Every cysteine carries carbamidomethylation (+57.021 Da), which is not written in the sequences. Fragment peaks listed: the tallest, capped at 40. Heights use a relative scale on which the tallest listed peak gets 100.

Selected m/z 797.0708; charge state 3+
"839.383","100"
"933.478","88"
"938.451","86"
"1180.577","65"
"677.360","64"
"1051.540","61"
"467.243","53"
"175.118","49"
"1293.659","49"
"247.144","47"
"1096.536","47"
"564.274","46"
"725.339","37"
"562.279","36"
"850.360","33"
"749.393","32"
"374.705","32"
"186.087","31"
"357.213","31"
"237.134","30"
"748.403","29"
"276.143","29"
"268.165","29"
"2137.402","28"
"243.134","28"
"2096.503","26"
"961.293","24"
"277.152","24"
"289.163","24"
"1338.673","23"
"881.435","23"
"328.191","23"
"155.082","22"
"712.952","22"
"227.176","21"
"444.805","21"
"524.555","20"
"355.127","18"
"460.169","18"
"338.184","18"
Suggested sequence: HVTPEIANAYLELVNYCINR, 99%
PTMs: only the fixed ones
Mass error: +0.4 ppm
Matched intensity: 69%
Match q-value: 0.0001
Protein: Importin subunit beta-5 (MMYC01_201569, A0A175WBV6)
Location: 463-482
Stretches of unproven order: H1-V2, P4-E5, N8-A9, C17-I18
Ion assignments:
175.118	y1
186.087	internal AN
237.134	b2
243.134	internal EI
277.152	internal YL
289.163	y2
338.184	b3
374.705	b7(2+)
467.243	b9(2+)
562.279	y4
564.274	b5
677.360	b6
725.339	y5
748.403	b7
839.383	y6
933.478	b9
938.451	y7
1051.540	y8
1096.536	b10
1180.577	y9
1293.659	y10
1338.673	b12

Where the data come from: The sample was prepared from Madurella mycetomatis. Sample details: strain: MM55; material: mycelia; treatment: iron limitation; time: 7 days; medium: iron-deplete yeast nitrogen base with glucose and glutamine, pH 6.5; extract: SDS lysate, FASP tryptic digest. Digestion protease: trypsin. Note that the data were acquired on Q Exactive with HCD fragmentation.